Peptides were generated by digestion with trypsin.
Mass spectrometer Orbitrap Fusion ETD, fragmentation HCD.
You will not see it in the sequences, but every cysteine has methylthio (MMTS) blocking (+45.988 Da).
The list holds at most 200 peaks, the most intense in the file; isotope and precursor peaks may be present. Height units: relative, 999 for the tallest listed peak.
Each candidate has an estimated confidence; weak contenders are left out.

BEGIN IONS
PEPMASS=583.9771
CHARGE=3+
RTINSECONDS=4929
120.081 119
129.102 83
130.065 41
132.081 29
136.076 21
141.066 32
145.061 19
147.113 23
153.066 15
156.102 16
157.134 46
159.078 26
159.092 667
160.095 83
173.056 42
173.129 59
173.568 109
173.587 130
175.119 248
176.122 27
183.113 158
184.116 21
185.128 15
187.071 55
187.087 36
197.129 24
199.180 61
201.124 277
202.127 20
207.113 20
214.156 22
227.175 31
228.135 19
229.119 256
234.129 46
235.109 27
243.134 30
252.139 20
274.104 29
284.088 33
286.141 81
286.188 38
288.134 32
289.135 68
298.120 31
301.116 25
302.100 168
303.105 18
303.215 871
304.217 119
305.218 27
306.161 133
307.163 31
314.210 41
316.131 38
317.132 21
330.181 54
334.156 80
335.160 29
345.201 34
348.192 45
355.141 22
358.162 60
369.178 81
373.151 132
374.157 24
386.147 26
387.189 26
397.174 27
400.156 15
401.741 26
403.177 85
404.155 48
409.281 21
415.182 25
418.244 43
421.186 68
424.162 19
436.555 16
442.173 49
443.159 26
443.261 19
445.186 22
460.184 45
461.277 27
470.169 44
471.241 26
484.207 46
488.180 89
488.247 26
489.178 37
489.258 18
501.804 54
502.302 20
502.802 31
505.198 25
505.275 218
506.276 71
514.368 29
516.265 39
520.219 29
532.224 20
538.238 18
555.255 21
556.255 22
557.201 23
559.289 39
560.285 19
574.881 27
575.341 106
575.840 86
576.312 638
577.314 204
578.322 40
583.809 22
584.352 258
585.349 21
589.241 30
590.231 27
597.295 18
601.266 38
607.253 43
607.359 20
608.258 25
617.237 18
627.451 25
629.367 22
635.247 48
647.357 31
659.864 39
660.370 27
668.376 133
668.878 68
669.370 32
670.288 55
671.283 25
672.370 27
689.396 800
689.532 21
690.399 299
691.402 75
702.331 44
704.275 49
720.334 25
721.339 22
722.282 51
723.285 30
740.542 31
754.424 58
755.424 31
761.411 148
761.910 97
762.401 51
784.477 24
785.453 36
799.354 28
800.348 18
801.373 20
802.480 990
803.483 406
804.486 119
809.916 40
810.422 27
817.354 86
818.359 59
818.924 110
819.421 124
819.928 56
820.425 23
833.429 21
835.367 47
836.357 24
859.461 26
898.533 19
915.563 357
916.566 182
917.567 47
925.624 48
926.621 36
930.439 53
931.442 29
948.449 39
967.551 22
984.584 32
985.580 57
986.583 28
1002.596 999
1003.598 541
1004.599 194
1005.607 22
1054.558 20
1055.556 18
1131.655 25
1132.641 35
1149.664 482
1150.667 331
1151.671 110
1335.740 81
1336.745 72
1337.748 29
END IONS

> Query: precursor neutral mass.
It is 1748.909 Da, since (m/z − 1.00728) × 3 gives that value.

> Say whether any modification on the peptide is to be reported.
Yes, the peptide has deamidation on N2.

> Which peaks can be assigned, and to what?
1002.596 y9+, 802.480 y7+, 303.215 y2+, 689.396 y6+, 159.092 W immonium, 576.312 y5+, 1003.598 y9+ isotope, 1149.664 y10+, 803.483 y7+ isotope, 915.563 y8+, 1150.667 y10+ isotope, 690.399 y6+ isotope, 201.124 a2+, 229.119 b2+, 175.119 y1+, 505.275 y4+, 577.314 y5+ isotope, 1004.599 y9+ 2nd isotope, 916.566 y8+ isotope, 302.100 int N[Deamidated]GE, 761.411 y13++, 306.161 int WF-CO, 668.376 y11++, 373.151 int GEW, 819.421 y14++ isotope, 804.486 y7+ 2nd isotope, 120.081 F immonium, 304.217 y2+ isotope, 1151.671 y10+ 2nd isotope, 818.924 y14++, 575.341 y10++, 761.910 y13++ isotope, 488.180 int N[Deamidated]GEW, 575.840 y10++ isotope, 817.354 b7-H2O+, 403.177 int WFS-H2O, 160.095 W immonium isotope, 1335.740 y11+, 286.141 b3+, 334.156 int WF, 691.402 y6+ 2nd isotope, 1336.745 y11+ isotope, 506.276 y4+ isotope, 668.878 y11++ isotope, 421.186 int WFS, 199.180 int IL-CO, 818.359 b7-H2O+ isotope, 985.580 y9-NH3+, 819.928 y14++ 2nd isotope, 187.071 int GE, 330.181 int FSI-H2O, 501.804 y9++, 930.439 b8-H2O+, 835.367 b7+, 917.567 y8+ 2nd isotope, 157.134 int LA-CO, 348.192 int FSI, 418.244 y3+, 173.056 int N[Deamidated]G, 314.210 int SIL, 809.916 y14-H2O++, 578.322 y5+ 2nd isotope, 659.864 y11-NH3++, 559.289 y5-NH3+, 948.449 b8+, 601.266 b5+, 286.188 y2-NH3+, 316.131 int EW, 785.453 y7-NH3+, 1132.641 y10-NH3+, 345.201 y6++, 284.088 int N[Deamidated]GE-H2O, 984.584 y9-H2O+, 141.066 int AS-H2O, 288.134 int EW-CO, 298.120 int EW-H2O, 227.175 int IL, 307.163 int WF-CO isotope, 931.442 b8-H2O+ isotope, 520.219 int GEWF, 1337.748 y11+ 2nd isotope, 274.104 int ASD, 335.160 int WF isotope, 986.583 y9-NH3+ isotope, 176.122 y1+ isotope, 397.174 b4-H2O+, 305.218 y2+ 2nd isotope, 461.277 int FSIL, 235.109 int FS, 810.422 y14-H2O++ isotope, 672.370 y6-NH3+, 660.370 y11-NH3++ isotope, 488.247 y4-NH3+, 159.078 int AS, 387.189 a4+, 401.741 y7++, 1131.655 y10-H2O+, 415.182 b4+, 784.477 y7-H2O+, 374.157 int GEW isotope, 820.425 y14++ 3rd isotope, 1005.607 y9+ 3rd isotope, 355.141 int GEW-H2O, 207.113 int FS-CO, 502.302 y9++ isotope, 202.127 a2+ isotope, 898.533 y8-NH3+, 145.061 int N[Deamidated]G-CO, 303.105 int N[Deamidated]GE isotope, 185.128 int LA

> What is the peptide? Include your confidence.
IN[Deamidated]GEWFSILLASDKR
Confidence: secure, 99%